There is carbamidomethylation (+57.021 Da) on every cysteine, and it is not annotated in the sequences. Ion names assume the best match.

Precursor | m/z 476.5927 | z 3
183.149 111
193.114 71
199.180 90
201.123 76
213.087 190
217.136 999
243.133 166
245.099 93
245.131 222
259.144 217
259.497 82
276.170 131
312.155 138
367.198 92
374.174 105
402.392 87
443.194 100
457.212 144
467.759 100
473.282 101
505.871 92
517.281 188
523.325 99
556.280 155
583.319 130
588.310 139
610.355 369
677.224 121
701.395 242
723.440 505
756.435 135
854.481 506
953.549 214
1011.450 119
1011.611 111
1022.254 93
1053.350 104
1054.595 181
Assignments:
y4	523.33
y5 +S	610.36
y6 +L	723.44
y7 +M	854.48
y8 +V	953.55
y9 +T	1054.60
b2 +MI	245.13
b3 +E	374.17
y10-H2O(2+)	583.32
b4-H2O	457.21
b5-H2O	556.28
a2	217.14
internal TV	201.12
internal IE	243.13
internal FK	276.17
Candidate peptides:
#1 MIETVMLSTFKK (99%)
Modified residues: none; Chemical formula: C64H110N14O18S2; Monoisotopic mass: 1426.7564 Da; Precursor mass error: -0.1 ppm; Share of listed intensity explained: 59%; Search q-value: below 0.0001; Protein: GrpE protein homolog (CTHT_0016060, G0S257); Protein's organism: Chaetomium thermophilum; Stretches of unproven order: M1-I2, T9-K12

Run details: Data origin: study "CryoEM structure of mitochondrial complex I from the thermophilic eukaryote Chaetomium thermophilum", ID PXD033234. Sample: Thermochaetoides thermophila. Recorded for this sample: material: purified mitochondrial complex I. The protein sample was treated with trypsin for digestion. The measurements used Orbitrap Fusion Lumos as the mass spectrometer and HCD for fragmentation.